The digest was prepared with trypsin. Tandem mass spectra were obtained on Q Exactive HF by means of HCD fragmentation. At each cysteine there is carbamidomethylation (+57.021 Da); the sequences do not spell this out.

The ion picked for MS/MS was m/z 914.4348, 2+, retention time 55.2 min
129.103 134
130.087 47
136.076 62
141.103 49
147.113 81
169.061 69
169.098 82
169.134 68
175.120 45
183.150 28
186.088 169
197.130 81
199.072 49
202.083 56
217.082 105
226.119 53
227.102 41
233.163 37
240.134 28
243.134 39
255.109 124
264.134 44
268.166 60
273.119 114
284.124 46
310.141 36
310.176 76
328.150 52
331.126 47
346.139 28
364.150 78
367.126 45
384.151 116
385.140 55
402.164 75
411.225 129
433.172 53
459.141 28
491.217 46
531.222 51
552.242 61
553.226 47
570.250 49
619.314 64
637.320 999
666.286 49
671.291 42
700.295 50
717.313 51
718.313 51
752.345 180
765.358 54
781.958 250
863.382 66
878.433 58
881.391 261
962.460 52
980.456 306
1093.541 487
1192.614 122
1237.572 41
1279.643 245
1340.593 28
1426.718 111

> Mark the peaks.
y1 147.113
y2 310.176
y3 411.225
y5 637.320
y6 752.345
y7 881.391
y8 980.456
y9 1093.541
y10 1192.614
y11 1279.643
y12 1426.718
b2 186.088
b3 273.119
b4 402.164
y1-H2O 129.103
y1-NH3 130.087
y5-H2O 619.314
y7-H2O 863.382
b2-NH3 169.061
b3-H2O 255.109
b4-H2O 384.151
b4-NH3 385.140
b5-H2O 531.222
b7-H2O 717.313
b7-NH3 718.313
internal SE-H2O 199.072
internal NS 202.083
internal SE 217.082
internal PE 227.102
internal PET-H2O 310.141
internal PET 328.150
internal NSE 331.126
internal SEF-H2O 346.139
internal SEF 364.150
internal PETY 491.217
Imm-Y 136.076

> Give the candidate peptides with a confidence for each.
1) ANSEFSVLVEDPETYK (very high, 99%)

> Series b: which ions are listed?
b2, b3 and b4.